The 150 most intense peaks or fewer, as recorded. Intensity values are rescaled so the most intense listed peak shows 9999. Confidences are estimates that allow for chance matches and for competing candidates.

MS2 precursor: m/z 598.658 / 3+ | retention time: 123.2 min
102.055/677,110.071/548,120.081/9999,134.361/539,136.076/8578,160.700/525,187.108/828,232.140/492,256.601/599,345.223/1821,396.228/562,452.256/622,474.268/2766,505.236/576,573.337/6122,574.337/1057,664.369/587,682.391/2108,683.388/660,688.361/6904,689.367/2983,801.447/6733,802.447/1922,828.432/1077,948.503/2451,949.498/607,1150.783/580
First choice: QIVAGVNYFLDVELGR as its M+1 isotope
Confidence: 0.90
Modifications: none | Chemical formula: C82H129N21O24 | Theoretical neutral mass: 1791.9519 Da | Explained intensity: 90% | Bond coverage: 8 of 15 | Source protein: Cystatin-C (CST3, P01034) | Measured neutral mass: 1792.952 Da (M+1 peak)
Annotation:
232.140	y(2)
345.223	y(3)
474.268	y(4)
573.337	y(5)
688.361	y(6)
801.447	y(7)
948.503	y(8)
682.391	b(7)
452.256	b(5)-17
664.369	b(7)-18
828.432	b(8)-17
102.055	Imm-E
120.081	Imm-F
136.076	Imm-Y
574.337	y(5) 13C
689.367	y(6) 13C
802.447	y(7) 13C

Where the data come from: This one is from Homo sapiens. Recorded for this sample: material: cerebrospinal fluid; method: label-free nanoLC-MS/MS, Q Exactive DDA Top12. Peptides were fragmented with HCD.